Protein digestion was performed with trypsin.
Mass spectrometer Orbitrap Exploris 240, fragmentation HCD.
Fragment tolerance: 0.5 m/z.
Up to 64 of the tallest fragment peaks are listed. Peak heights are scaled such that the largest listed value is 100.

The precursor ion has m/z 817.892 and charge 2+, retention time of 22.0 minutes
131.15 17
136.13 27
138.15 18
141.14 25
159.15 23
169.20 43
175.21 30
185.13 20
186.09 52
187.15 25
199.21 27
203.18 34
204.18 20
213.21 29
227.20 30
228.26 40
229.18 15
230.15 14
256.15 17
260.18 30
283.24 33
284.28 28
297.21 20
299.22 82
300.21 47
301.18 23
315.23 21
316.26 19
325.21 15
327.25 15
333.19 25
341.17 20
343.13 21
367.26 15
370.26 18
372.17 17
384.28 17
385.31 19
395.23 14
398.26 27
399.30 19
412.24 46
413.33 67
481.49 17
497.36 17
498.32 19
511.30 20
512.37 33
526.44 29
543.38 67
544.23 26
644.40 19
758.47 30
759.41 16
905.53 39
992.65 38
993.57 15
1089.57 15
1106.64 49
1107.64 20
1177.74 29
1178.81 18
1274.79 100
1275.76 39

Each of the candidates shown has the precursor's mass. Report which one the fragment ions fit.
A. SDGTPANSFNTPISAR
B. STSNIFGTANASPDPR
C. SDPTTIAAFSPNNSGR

Selected: A, SDGTPANSFNTPISAR.

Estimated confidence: almost certain
Matched peaks:
  175.21 y(1) +R
  543.38 y(5)
  644.40 y(6) +T
  758.47 y(7) +N
  905.53 y(8) +F
  992.65 y(9) +S
  1106.64 y(10) +N
  1177.74 y(11) +A
  1274.79 y(12) +P
  203.18 b(2) +SD
  260.18 b(3) +G
  228.26 y(2)-H2O
  315.23 y(3)-H2O
  526.44 y(5)-NH3
  1089.57 y(10)-NH3
  185.13 b(2)-H2O
  343.13 b(4)-H2O
  511.30 b(6)-H2O
  333.19 y(3) or a(4)
  544.23 y(5) 13C
  759.41 y(7) 13C
  993.57 y(9) 13C
  1107.64 y(10) 13C
  1178.81 y(11) 13C
  1275.76 y(12) 13C